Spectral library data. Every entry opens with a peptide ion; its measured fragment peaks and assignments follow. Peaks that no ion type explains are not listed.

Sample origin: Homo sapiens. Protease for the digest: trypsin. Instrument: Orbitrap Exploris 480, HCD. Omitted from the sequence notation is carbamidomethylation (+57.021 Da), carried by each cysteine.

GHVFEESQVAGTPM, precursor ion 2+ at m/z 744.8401
195.088, 130 b2
247.111, 999 y2
294.156, 101 b3
330.146, 55 y3-H2O
348.157, 82 y3
387.169, 42 y4-H2O
441.225, 27 b4
458.207, 31 y5-H2O
570.266, 48 b5
699.310, 82 b6
786.343, 52 b7
896.389, 75 b8-H2O
914.401, 165 b8
985.471, 33 a9
1013.469, 146 b9
1084.505, 87 b10
1141.526, 61 b11
1214.584, 21 a12
1224.564, 53 b12-H2O
1242.575, 115 b12
Posterior probability: 99%